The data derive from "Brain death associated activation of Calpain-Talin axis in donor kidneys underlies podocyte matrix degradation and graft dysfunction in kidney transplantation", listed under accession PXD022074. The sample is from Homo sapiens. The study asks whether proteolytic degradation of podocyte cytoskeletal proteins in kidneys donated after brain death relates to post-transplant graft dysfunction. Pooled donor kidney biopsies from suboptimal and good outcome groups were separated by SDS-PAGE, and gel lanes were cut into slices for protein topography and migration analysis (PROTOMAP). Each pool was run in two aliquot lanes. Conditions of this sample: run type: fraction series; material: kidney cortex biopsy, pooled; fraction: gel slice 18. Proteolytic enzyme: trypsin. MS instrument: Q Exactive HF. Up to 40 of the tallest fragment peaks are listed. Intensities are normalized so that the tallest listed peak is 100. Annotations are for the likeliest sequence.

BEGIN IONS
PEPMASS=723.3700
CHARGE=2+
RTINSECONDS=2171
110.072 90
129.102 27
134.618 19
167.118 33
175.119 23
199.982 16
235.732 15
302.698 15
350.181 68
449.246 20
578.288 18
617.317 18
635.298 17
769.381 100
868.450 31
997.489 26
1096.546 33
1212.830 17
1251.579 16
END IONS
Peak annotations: y1+ = 175.119, y7+ = 769.381, y8+ = 868.450, y9+ = 997.489, y10+ = 1096.546, y11++ = 617.317, b3+ = 350.181, b4+ = 449.246, b5+ = 578.288, Imm-H = 110.072
Interpretation: (ac)-GIHVEVPPAEAER
Confidence: fairly confident
Modifications: acetylation on the N-terminus
Monoisotopic mass: 1444.7310 Da
Bond coverage: 6 of 12
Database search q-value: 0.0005
From protein: Electron transfer flavoprotein subunit beta (ETFB, P38117)